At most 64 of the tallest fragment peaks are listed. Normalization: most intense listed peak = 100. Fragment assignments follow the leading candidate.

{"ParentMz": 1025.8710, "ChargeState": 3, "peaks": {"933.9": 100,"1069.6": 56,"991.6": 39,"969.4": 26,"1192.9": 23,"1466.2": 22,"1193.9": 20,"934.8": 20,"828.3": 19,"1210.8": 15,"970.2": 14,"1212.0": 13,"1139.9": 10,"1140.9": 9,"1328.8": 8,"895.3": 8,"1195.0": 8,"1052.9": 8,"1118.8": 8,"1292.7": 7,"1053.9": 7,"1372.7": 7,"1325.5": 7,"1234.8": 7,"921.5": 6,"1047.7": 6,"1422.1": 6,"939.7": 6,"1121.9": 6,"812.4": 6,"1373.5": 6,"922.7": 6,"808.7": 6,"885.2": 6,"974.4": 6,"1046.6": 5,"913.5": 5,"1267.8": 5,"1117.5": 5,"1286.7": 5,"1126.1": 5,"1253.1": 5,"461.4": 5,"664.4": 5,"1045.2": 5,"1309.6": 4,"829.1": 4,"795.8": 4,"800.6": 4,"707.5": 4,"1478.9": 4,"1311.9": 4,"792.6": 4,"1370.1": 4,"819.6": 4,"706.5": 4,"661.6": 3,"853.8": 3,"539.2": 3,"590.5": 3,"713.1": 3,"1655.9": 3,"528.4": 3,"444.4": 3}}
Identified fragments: 461.4 y3, 590.5 y4, 661.6 y5, 1046.6 y8, 828.3 y14(2+), 885.2 y15(2+), 933.9 y16(2+), 969.4 y17(2+), 1325.5 y24(2+), 939.7 b9, 1052.9 b10, 1139.9 b11, 1210.8 b12, 1422.1 b14, 444.4 y3-NH3, 1121.9 b11-H2O, 1192.9 b12-H2O, 1140.9 b11+i, 1212.0 b12+i
Top candidate: TVLLSIQALLSAPNPDDPLAND[Carbamidomethyl]VAEQWK
ID confidence: 0.30
Lower-ranked matches: TVLLSIQALLSAPNPDDPLANDVAE[Carbamidomethyl]QWK [0.05]
Same sequence; the site is what is uncertain.
Measured neutral mass: 3074.591 Da

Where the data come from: The biological material was derived from Homo sapiens. Experimental condition: strain: MDA-MB-231; material: cells; extract: avidin pulldown of biotinylated proteins. Proteolysis: trypsin. The mass spectrometer used for acquisition was LTQ Orbitrap Velos. MS2 resolution: low (0.5 m/z tolerance).